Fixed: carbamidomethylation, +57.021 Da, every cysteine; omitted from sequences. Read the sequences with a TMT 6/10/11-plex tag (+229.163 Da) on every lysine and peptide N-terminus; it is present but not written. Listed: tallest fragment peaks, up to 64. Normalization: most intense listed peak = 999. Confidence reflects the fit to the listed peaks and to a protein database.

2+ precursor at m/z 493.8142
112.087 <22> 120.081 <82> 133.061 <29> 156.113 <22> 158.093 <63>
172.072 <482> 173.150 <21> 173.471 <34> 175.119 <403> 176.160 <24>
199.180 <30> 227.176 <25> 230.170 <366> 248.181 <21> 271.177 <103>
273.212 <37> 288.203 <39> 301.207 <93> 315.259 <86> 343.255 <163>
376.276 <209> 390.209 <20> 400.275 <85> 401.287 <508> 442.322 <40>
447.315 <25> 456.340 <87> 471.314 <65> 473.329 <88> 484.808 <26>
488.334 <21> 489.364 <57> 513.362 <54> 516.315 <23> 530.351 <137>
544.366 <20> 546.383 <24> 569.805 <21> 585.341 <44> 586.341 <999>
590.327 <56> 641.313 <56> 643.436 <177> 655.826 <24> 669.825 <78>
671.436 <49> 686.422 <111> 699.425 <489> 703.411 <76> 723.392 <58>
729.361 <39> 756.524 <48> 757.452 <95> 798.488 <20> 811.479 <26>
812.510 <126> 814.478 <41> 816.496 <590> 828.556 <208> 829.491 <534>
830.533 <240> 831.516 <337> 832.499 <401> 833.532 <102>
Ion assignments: 175.12 is y1 +R, 288.20 is y2 +I, 401.29 is y3 +I, 516.32 is y4 +D, 686.42 is y6 +VA, 301.21 is b1 +A, 400.28 is b2 +V, 471.31 is b3 +A, 586.34 is b4 +D, 699.43 is b5 +I, 812.51 is b6 +I, 158.09 is y1-NH3, 271.18 is y2-NH3, 273.21 is a1, 484.81 is precursor-H2O++, 112.09 is imm(R-NH3), 230.17 is intact tag
Interpretation: AVADIIR - 95%
Calculated monoisotopic mass: 985.6123 Da
Error: +1.5 ppm
Matched intensity: 41%
Bond coverage: 6 of 6
Neutral mass: 985.614 Da

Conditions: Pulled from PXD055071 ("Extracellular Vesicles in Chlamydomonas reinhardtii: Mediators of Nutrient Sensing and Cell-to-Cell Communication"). The sample comes from Chlamydomonas reinhardtii. Conditions of this sample: material: extracellular vesicles from culture medium. Protease: trypsin. The instrument in this experiment was Orbitrap Fusion; ions were fragmented by HCD.